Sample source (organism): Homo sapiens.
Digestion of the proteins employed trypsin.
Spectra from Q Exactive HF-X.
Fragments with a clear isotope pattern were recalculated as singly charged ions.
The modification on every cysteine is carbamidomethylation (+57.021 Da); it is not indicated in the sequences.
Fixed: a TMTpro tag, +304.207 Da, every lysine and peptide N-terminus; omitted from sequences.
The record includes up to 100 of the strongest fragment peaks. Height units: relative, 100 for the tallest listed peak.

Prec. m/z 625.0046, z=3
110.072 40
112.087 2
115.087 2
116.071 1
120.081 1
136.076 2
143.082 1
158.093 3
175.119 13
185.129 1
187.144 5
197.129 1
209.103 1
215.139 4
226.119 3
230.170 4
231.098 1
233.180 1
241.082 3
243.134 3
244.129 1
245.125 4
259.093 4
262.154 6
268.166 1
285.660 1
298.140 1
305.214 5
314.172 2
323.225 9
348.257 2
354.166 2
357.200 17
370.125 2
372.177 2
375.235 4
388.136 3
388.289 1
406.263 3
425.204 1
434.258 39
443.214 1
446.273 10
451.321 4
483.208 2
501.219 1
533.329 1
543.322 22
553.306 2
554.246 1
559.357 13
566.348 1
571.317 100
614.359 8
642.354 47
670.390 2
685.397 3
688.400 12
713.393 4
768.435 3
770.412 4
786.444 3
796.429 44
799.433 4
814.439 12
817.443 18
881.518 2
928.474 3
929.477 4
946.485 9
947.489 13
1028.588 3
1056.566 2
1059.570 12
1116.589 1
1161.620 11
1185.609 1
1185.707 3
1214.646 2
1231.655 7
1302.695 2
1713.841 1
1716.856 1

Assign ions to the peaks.
y1 +R 175.119; y2 +S 262.154; y3 +L 375.235; y4 +A 446.273; y5 +L 559.357; y6 +E 688.400; y7 +E 817.443; y8 +E 946.485; y9 +L 1059.570; y11 +AT 1231.655; y12 +A 1302.695; b1 +E 434.258; b2 +H 571.317; b3 +A 642.354; b4 +A 713.393; b4++ 357.200; b5 +T 814.439; b7 +LE 1056.566; b8 +E 1185.609; y1-NH3 158.093; y2-NH3 245.125; y6-H2O 670.390; y7-H2O 799.433; y8-H2O 928.474; b2-H2O 553.306; b5-H2O 796.429; a1 406.263; a2 543.322; a3 614.359; a4 685.397; a5 786.444; internal-AA-CO 115.087; internal-AA 143.082; internal-LA 185.129; internal-TL-CO 187.144; internal-TL-H2O 197.129; internal-HA 209.103; internal-TL 215.139; internal-AAT-H2O 226.119; internal-EE-CO 231.098; internal-EE-H2O 241.082; internal-LE 243.134; internal-AAT 244.129; internal-EE 259.093; internal-ELA 314.172; internal-LEE-H2O 354.166; internal-EEE-H2O 370.125; internal-LEE 372.177; internal-EEE 388.136; internal-EELA 443.214; internal-LEEE 501.219; imm. H 110.072; imm. R-NH3 112.087; cleaved tag 305.214

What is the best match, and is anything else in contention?
EHAATLEEELALSR
Assignment confidence: 0.99

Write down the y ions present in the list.
y1, y2, y3, y4, y5, y6, y7, y8, y9, y11 and y12.

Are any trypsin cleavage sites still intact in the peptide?
No, none.

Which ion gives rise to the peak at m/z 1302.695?
The signal at m/z 1302.695 corresponds to y12, namely the last 12 residues (AATLEEELALSR), charge 1+.

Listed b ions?
b1, b2, b3, b4, b5, b7 and b8.